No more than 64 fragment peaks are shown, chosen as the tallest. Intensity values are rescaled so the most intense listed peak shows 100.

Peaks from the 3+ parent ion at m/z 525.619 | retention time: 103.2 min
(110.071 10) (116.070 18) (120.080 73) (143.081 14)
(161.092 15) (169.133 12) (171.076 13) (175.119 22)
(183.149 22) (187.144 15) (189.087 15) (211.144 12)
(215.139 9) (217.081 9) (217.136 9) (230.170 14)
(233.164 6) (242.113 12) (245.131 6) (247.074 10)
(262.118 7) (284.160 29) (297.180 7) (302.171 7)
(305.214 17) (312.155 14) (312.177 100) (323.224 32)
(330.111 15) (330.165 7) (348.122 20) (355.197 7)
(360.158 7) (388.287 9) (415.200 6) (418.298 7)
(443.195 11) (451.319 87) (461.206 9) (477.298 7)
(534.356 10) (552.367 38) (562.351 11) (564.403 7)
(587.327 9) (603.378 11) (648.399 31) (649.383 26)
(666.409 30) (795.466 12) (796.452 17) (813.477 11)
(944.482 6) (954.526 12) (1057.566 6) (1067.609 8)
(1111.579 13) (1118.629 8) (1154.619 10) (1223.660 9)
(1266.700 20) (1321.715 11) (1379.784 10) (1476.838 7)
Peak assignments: 451.319 y1, 552.367 y2, 666.409 y3, 813.477 y4, 189.087 b2, 302.171 b3, 534.356 y2-H2O, 648.399 y3-H2O, 649.383 y3-NH3, 795.466 y4-H2O, 796.452 y4-NH3, 171.076 b2-H2O, 284.160 b3-H2O, 415.200 b4-H2O, 161.092 a2, 312.155 DTL-H2O internal, 330.111 MDT-H2O internal, 330.165 DTL internal, 348.122 MDT internal, 360.158 LMD internal, 461.206 TLMD internal, 120.080 imm(F), 305.214 intact tag
Assignment: STLMDTLFNTK[TMTpro], 0.99
Mods: a TMTpro tag on K11; Formula: C63[13C]7H116N14[15N]2O22S; Theoretical neutral mass: 1573.8346 Da; Explained intensity: 48%; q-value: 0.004; Observed mass: 1573.835 Da; Residues the ladder does not order: S1-T2, M4-L7

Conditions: Source organism: Mus musculus. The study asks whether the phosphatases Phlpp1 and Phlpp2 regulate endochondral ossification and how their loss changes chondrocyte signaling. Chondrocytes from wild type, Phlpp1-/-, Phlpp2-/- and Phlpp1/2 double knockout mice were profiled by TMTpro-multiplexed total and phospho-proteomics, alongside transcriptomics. The sample: material: chondrocytes; extract: total protein (unenriched); fraction: 11. Peptides were generated by digestion with trypsin. For these measurements the instrument was Orbitrap Fusion Lumos.